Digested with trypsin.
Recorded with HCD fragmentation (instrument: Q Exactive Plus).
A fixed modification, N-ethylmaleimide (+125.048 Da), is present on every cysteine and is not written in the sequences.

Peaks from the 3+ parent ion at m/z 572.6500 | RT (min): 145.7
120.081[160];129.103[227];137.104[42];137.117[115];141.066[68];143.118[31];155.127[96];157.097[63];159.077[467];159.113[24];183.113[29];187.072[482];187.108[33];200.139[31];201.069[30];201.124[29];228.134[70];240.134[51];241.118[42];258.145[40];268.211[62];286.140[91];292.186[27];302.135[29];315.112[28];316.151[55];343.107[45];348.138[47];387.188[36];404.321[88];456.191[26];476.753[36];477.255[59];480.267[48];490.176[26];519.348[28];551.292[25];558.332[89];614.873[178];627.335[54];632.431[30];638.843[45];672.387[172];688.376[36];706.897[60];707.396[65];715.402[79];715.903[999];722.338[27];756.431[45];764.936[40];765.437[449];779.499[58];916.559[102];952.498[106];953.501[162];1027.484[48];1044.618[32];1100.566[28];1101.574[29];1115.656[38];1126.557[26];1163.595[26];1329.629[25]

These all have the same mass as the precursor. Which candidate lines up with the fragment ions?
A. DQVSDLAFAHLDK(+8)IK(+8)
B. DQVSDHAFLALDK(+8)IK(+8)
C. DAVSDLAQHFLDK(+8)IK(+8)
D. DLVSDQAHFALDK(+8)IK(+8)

Pick C, DAVSDLAQHFLDK(+8)IK(+8).

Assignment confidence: 0.99
Ion assignments:
y12^2 715.903
b2 187.072
a2 159.077
y13^2 765.437
y10^2 614.873
y11^2 672.387
immonium F 120.081
y1-H2O 137.117
y7 916.559
y1 155.127
b3 286.140
y9^2 558.332
y3 404.321
y12-NH3^2 707.396
y2 268.211
y12-H2O^2 706.897
y6 779.499
internal-SDL 316.151
y13-H2O^2 756.431
a3 258.145
y9 1115.656
internal-SDLA 387.188
internal-VS 187.108
y8 1044.618
y5 632.431
internal-VSD 302.135
y4 519.348
internal-VS-CO 159.113